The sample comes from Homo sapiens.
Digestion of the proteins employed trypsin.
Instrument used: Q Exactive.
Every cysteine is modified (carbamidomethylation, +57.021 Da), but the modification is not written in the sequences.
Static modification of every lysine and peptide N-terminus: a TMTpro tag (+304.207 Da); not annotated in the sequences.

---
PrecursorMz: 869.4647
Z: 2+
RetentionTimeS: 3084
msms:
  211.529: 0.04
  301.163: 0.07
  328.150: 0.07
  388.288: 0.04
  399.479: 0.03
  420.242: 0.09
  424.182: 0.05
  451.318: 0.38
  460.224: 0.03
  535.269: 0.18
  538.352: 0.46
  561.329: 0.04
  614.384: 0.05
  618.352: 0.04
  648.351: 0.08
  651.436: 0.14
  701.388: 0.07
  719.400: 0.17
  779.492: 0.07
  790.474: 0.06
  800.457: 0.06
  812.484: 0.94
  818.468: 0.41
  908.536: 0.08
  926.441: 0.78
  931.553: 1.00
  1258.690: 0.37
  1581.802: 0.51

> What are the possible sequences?
DDIYDPTYK [near certain, 99%]

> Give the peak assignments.
451.318 is y1; 614.384 is y2; 812.484 is y4; 420.242 is b1; 535.269 is b2; 648.351 is b3; 926.441 is b5

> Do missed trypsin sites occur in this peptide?
Count: 0.

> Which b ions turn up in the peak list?
b1, b2, b3 and b5.